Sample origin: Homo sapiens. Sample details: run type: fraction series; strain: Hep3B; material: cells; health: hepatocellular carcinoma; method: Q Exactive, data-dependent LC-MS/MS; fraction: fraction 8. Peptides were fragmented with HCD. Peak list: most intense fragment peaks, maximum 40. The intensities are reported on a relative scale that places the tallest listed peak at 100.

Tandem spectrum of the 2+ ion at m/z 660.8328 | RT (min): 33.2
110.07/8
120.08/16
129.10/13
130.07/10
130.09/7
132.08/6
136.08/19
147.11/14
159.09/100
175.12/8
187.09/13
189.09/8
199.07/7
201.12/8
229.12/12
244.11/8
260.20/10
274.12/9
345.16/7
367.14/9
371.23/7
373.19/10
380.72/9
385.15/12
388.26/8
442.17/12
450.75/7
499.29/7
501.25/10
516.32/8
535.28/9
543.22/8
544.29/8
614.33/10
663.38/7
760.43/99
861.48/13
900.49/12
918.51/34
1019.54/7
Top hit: ESWGTPFQQLK
Est. probability: 0.99
Elemental formula: C61H89N15O18 | Explained intensity: 80% | Bond coverage: 8 of 10 | Protein match: Dual specificity mitogen-activated protein kinase kinase 3 (MAP2K3, P46734) | Location: 269-279 | Protein's organism: Homo sapiens | Measured neutral mass: 1319.651 Da | Order not shown by the fragments: E1-W3
Identified fragments: 159.09: immonium W, 760.43: y6, 918.51: y8, 120.08: immonium F, 147.11: y1, 129.10: y1-H2O, 861.48: y7, 442.17: b4-H2O, 900.49: y8-H2O, 385.15: b3-H2O, 260.20: y2, 373.19: internal PFQ, 614.33: internal PFQQL, 380.72: y6(2+), 274.12: internal SW, 544.29: y9-NH3(2+), 543.22: b5-H2O, 189.09: a2, 516.32: y4, 388.26: y3, 244.11: internal WG, 450.75: y8-H2O(2+), 199.07: b2-H2O, 345.16: internal WGT, 130.09: y1-NH3, 371.23: y3-NH3, 663.38: y5, 499.29: y4-NH3